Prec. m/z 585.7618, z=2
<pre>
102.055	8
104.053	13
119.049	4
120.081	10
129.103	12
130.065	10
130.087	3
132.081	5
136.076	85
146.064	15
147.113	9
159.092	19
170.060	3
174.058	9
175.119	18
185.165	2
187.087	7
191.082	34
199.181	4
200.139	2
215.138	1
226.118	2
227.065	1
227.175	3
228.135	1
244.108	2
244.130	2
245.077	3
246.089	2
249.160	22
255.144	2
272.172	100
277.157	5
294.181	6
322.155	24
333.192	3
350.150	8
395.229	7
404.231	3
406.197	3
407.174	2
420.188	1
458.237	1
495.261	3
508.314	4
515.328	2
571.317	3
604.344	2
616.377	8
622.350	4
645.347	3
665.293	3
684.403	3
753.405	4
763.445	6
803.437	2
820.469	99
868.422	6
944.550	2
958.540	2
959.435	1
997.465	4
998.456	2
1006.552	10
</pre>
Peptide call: (ac)-MEDMNLTFK, almost certain, 99%
Modifications: acetylation on the N-terminus | Theoretical neutral mass: 1169.5097 Da | Precursor error: -0.5 ppm | Intensity explained: 18% | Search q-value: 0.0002
Fragment matches:
147.113 y1
294.181 y2
395.229 y3
508.314 y4
622.350 y5
868.422 y7
997.465 y8
174.058 b1
129.103 y1-H2O
130.087 y1-NH3
277.157 y2-NH3
604.344 y5-H2O
146.064 a1
102.055 imm(E)
104.053 imm(M)
120.081 imm(F)

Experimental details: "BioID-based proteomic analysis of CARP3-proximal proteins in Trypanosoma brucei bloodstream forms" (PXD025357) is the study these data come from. The biological material was derived from Trypanosoma brucei. Sample conditions: material: cells; time: bloodstream form. Proteins were subjected to digestion with trypsin. Mass spectrometer: Q Exactive. Note that fragments of known charge are reported as if singly charged.